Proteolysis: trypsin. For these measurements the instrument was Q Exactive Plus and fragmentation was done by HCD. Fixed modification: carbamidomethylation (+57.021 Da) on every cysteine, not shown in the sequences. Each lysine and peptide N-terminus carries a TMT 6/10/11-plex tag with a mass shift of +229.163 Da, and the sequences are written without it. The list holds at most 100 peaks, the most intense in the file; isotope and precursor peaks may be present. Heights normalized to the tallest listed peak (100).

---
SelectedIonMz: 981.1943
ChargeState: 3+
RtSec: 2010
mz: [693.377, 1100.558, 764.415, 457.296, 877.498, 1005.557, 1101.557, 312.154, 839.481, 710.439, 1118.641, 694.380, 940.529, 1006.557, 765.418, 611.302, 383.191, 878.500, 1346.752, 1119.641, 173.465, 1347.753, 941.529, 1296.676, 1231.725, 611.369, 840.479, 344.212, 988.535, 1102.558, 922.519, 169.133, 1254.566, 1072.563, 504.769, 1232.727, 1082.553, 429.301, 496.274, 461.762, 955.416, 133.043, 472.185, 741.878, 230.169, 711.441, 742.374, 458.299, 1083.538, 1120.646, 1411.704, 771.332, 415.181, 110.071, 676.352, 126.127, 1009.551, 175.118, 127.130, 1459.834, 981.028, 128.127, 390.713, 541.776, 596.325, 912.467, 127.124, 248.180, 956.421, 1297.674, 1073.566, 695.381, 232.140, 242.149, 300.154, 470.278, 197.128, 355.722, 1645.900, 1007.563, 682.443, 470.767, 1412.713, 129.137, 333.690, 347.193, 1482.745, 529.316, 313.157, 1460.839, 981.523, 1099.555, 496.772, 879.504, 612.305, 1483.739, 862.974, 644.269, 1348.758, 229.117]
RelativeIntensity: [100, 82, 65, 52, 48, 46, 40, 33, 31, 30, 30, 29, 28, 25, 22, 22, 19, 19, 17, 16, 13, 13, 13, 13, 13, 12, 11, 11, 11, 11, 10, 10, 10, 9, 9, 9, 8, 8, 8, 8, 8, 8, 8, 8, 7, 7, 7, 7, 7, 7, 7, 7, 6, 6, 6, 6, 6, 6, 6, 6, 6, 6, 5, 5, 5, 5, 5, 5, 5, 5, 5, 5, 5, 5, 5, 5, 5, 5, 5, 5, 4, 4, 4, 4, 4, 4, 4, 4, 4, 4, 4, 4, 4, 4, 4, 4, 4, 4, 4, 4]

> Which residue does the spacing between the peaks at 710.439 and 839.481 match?
The gap equals 129.042 and corresponds to glutamate (E), which has a residue mass of 129.043.

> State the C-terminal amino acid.
Residue: arginine (R).

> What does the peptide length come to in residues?
Length: 26 residues.

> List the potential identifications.
NIPGVETCPVDALN[+0.9840]LLQLAPGGHLGR [99%]

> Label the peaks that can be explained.
* 175.118 = y1
* 232.140 = y2
* 596.325 = y6
* 693.377 = y7
* 347.193 = y7^2+
* 764.415 = y8
* 877.498 = y9
* 1005.557 = y10
* 1118.641 = y11
* 1231.725 = y12
* 1346.752 = y13
* 1459.834 = y14
* 1645.900 = y16
* 344.212 = b1
* 457.296 = b2
* 611.369 = b4
* 710.439 = b5
* 839.481 = b6
* 940.529 = b7
* 1100.558 = b8
* 1296.676 = b10
* 1411.704 = b11
* 1482.745 = b12
* 676.352 = y7-17
* 988.535 = y10-17
* 922.519 = b7-18
* 1082.553 = b8-18
* 1083.538 = b8-17
* 429.301 = a2
* 682.443 = a5
* 1072.563 = a8
* 169.133 = internal PV-28
* 197.128 = internal PV
* 229.117 = internal VE
* 242.149 = internal LQ
* 300.154 = internal DAL
* 312.154 = internal PVD
* 383.191 = internal PGVE
* 415.181 = internal DALN[+0.9840]
* 472.185 = internal CPVD
* 496.274 = internal PVDAL
* 611.302 = internal PVDALN[+0.9840]
* 644.269 = internal PGVETC
* 110.071 = Imm-H
* 133.043 = Imm-C(cam)
* 230.169 = tag ion
* 126.127 = tag reporter
* 127.124 = tag reporter
* 127.130 = tag reporter
* 128.127 = tag reporter
* 129.137 = tag reporter
* 313.157 = internal PVD iso1
* 458.299 = b2 iso1
* 612.305 = internal PVDALN[+0.9840] iso1
* 694.380 = y7 iso1
* 695.381 = y7 iso2
* 711.441 = b5 iso1
* 765.418 = y8 iso1
* 840.479 = b6 iso1
* 878.500 = y9 iso1
* 879.504 = y9 iso2
* 941.529 = b7 iso1
* 1006.557 = y10 iso1
* 1007.563 = y10 iso2
* 1073.566 = a8 iso1
* 1101.557 = b8 iso1
* 1102.558 = b8 iso2
* 1119.641 = y11 iso1
* 1120.646 = y11 iso2
* 1232.727 = y12 iso1
* 1297.674 = b10 iso1
* 1347.753 = y13 iso1
* 1348.758 = y13 iso2
* 1412.713 = b11 iso1
* 1460.839 = y14 iso1
* 1483.739 = b12 iso1

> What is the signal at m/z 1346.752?
The peak at m/z 1346.752 is y13: the last 13 residues (NLLQLAPGGHLGR), charge 1+.

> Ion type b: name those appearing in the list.
b1, b2, b4, b5, b6, b7, b8, b10, b11 and b12.

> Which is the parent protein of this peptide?
60S ribosomal protein L4-like protein (CTHT_0061540, G0SFC3, Chaetomium thermophilum), residues 228 to 253.

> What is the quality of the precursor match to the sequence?
The calculated m/z equals 981.1971; accordingly, the error equals -2.8 ppm.